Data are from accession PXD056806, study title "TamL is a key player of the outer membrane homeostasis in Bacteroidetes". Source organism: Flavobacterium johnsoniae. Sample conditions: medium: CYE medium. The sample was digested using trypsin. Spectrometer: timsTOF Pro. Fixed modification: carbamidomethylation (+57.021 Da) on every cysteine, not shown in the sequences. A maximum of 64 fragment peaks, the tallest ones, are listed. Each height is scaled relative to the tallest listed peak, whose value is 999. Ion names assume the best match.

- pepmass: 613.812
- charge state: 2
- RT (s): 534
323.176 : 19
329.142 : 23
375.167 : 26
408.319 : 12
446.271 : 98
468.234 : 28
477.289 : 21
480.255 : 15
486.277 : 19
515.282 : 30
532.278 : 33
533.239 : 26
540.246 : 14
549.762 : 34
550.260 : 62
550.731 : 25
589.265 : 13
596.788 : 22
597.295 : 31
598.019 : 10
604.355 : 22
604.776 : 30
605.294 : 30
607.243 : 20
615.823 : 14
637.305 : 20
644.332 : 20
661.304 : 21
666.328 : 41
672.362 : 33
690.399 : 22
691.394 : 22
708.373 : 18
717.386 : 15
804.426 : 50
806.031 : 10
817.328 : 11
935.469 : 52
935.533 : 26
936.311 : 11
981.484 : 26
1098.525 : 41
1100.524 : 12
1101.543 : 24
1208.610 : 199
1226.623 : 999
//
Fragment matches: 446.271 -> y4, 804.426 -> y7 +DKD, 935.469 -> y8 +M, 468.234 -> y8^2, 1098.525 -> y9 +Y, 549.762 -> y9^2, 666.328 -> b5, 672.362 -> y6-17, 605.294 -> p-17^2, 1226.623 -> p
Peptide: KYMDKDATVR
Assignment confidence: 99%
Lower-ranked matches: n/a
Elemental formula: C52H87N15O17S
Theoretical neutral mass: 1225.6125 Da
Cleavages seen: 5 of 9
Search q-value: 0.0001
Precursor neutral mass: 1225.609 Da